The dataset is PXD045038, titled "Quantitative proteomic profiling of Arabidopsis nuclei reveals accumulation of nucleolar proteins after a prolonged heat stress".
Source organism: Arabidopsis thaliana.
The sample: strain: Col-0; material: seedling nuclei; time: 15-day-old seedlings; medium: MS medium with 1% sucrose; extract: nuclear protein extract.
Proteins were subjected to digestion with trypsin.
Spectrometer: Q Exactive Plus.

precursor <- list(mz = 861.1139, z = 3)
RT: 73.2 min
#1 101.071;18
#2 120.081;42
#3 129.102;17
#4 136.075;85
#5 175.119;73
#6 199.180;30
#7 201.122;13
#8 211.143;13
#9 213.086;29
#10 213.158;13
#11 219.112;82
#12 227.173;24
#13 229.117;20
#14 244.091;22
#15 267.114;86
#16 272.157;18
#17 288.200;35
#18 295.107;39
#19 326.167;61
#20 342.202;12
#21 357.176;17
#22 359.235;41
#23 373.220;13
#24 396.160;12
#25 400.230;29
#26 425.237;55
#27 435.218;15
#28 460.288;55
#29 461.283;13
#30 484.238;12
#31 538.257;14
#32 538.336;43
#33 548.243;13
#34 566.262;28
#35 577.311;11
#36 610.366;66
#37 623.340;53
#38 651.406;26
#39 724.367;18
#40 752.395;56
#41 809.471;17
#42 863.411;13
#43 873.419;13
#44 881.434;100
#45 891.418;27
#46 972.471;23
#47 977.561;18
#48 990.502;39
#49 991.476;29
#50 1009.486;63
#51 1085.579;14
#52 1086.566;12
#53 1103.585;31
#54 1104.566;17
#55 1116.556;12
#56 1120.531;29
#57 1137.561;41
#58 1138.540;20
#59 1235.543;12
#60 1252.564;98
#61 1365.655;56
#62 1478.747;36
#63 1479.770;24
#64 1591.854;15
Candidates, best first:
1) YMTGLPDIVIILDQQEEYTALR	0.99
Mods: none | Elemental formula: C116H185N27O37S | Calculated monoisotopic mass: 2580.3145 Da | Error: +2.1 ppm | Bonds covered: 17 of 21 | Neutral mass: 2580.320 Da | Residues whose order the peaks leave open: Y1-M2, G4-L5, P6-I8
Fragment ions: [(175.119, "y1"), (288.200, "y2"), (359.235, "y3"), (460.288, "y4"), (623.340, "y5"), (752.395, "y6"), (881.434, "y7"), (1009.486, "y8"), (1137.561, "y9"), (1252.564, "y10"), (1365.655, "y11"), (1478.747, "y12"), (1591.854, "y13"), (295.107, "b2"), (396.160, "b3"), (566.262, "b5"), (891.418, "b8"), (990.502, "b9"), (1103.585, "b10"), (863.411, "y7-H2O"), (991.476, "y8-H2O"), (1120.531, "y9-NH3"), (1235.543, "y10-NH3"), (548.243, "b5-H2O"), (873.419, "b8-H2O"), (972.471, "b9-H2O"), (1085.579, "b10-H2O"), (267.114, "a2"), (199.180, "internal II-CO"), (201.122, "internal DI-CO"), (211.143, "internal LP"), (213.086, "internal PD"), (213.158, "internal IV"), (227.173, "internal II"), (229.117, "internal DI"), (244.091, "internal DQ"), (272.157, "internal TGL"), (326.167, "internal LPD"), (342.202, "internal ILD"), (357.176, "internal LDQ"), (425.237, "internal PDIV"), (651.406, "internal PDIVII"), (101.071, "immonium Q"), (136.075, "immonium Y")]